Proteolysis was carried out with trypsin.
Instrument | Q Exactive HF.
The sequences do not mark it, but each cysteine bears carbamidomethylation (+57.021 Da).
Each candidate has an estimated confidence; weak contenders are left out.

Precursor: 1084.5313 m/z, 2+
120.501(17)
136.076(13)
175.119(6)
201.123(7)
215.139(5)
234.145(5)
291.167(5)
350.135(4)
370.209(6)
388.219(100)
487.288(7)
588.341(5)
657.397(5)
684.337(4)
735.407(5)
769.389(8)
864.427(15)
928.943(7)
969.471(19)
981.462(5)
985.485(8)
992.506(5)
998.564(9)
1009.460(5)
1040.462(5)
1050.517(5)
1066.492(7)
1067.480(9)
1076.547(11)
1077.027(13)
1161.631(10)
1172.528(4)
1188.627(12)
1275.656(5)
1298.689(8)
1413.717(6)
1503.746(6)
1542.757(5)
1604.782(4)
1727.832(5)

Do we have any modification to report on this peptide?
No, there is none to report.

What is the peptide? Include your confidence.
ITYGETGGNSPVQEFTVPGSK, 0.99

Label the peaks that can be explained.
  388.219 y4
  136.076 imm. Y
  1188.627 y11
  487.288 y5
  201.123 TV internal
  1503.746 y15
  370.209 y4-H2O
  234.145 y2
  291.167 y3
  735.407 y7
  588.341 y6
  1275.656 y12
  992.506 y9
  215.139 b2
  1604.782 y16
  350.135 YGE internal

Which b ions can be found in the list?
b2.

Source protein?
Fibronectin (FN1, P02751), residues 1571 to 1591.

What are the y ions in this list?
y2, y3, y4, y5, y6, y7, y9, y11, y12, y15 and y16.